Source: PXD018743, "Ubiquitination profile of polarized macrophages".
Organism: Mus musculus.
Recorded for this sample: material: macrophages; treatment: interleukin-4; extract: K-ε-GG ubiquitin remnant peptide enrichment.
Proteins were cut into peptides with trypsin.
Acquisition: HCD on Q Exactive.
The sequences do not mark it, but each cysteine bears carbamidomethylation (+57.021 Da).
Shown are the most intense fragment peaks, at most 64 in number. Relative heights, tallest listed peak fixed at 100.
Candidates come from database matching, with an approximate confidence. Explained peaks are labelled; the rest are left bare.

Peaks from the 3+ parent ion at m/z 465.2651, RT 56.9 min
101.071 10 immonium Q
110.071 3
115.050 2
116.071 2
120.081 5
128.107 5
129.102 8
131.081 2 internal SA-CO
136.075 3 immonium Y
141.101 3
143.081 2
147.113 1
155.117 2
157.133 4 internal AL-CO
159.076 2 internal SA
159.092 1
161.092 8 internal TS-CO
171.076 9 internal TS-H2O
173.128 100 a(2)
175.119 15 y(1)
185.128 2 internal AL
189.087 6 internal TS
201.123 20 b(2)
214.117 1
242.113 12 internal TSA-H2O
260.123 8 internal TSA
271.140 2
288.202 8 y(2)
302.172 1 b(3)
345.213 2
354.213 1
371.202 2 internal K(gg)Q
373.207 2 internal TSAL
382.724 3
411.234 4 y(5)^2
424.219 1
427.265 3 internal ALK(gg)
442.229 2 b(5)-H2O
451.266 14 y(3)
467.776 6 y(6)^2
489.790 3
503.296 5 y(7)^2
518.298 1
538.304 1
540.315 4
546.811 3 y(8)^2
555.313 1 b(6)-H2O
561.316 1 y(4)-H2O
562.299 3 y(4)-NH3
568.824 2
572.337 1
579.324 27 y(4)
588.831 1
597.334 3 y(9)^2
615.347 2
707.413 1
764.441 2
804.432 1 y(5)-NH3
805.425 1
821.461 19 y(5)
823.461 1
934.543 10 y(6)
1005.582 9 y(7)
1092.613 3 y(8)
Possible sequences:
#1 TVTSALK(gg)QYLR - 99%
Molecular formula: C61H104N18O19
Precursor mass error: +0.7 ppm
Explained intensity: 83%
Cleavages seen: 9 of 10
Species: Mus musculus
Precursor neutral mass: 1392.773 Da
Order taken from the database: T1-V2